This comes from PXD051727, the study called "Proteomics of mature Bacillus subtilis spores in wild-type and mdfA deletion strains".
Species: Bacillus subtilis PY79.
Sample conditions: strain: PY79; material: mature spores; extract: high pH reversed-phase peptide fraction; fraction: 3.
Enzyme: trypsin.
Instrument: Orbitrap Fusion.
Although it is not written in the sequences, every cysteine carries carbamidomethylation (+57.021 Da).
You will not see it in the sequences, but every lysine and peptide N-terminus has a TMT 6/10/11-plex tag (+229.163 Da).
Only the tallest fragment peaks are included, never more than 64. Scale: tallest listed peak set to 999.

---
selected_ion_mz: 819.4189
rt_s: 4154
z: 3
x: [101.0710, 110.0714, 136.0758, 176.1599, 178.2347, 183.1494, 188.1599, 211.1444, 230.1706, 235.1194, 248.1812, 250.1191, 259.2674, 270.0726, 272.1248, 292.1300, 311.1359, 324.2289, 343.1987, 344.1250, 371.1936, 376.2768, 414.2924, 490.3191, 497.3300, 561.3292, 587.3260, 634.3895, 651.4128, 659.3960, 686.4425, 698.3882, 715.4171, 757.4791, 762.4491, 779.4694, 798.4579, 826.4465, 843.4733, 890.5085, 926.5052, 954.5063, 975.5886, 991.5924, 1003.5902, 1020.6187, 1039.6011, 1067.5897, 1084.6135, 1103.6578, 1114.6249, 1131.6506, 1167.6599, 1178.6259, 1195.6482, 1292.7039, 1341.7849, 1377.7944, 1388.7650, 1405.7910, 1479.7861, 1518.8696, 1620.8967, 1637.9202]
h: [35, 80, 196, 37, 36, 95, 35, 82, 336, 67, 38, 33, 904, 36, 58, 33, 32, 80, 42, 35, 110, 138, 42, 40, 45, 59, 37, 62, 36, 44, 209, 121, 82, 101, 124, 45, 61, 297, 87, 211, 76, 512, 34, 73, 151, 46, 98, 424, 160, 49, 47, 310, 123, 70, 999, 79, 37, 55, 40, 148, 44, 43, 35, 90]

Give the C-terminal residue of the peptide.
Aspartate (D).

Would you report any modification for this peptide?
Yes, specifically oxidation on M3.

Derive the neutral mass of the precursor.
2455.235 Da [(m/z − 1.00728) × 3].

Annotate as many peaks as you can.
b2: 414.2924
b3: 561.3292
b4: 698.3882
b5: 826.4465
b6: 954.5063
b7: 1067.5897
b8: 1195.6482
b9: 1292.7039
b10: 1405.7910
b11: 1518.8696
b3-CH4SO: 497.3300
b4-CH4SO: 634.3895
b5-CH4SO: 762.4491
b6-CH4SO: 890.5085
b7-CH4SO: 1003.5902
b8-CH4SO: 1131.6506
b8-NH3: 1178.6259
b10-CH4SO: 1341.7849
b10-NH3: 1388.7650
a6: 926.5052
a7: 1039.6011
a8: 1167.6599
a10: 1377.7944
internal PIL: 324.2289
imm Q: 101.0710
imm H: 110.0714
imm Y: 136.0758
whole tag: 230.1706

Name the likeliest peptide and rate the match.
1. ALM(+15.99)HQQLQPILVENYQGND (0.99)